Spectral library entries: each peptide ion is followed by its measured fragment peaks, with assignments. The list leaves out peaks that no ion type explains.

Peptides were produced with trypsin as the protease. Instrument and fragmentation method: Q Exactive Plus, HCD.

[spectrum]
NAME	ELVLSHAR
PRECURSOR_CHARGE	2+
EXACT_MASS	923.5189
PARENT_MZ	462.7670
m/z | INTENSITY | assignment
158.09 | 8 | y1-NH3
173.13 | 5 | int. LS-CO
175.12 | 61 | y1
181.11 | 4 | int. HA-CO
185.16 | 27 | int. LV-CO
197.10 | 3 | int. SH-CO
201.12 | 4 | int. LS
209.10 | 10 | int. HA
213.16 | 8 | int. LV
215.14 | 100 | a2
225.10 | 14 | int. SH
225.12 | 17 | b2-H2O
229.13 | 4 | y2-NH3
243.13 | 40 | b2
246.16 | 14 | y2
324.19 | 7 | b3-H2O
338.18 | 5 | int. LSH
342.20 | 4 | b3
366.19 | 5 | y3-NH3
383.22 | 17 | y3
453.22 | 5 | y4-NH3
470.25 | 63 | y4
565.32 | 4 | y5-H2O
566.31 | 8 | y5-NH3
583.33 | 57 | y5
682.40 | 28 | y6
Conf.: high, 99%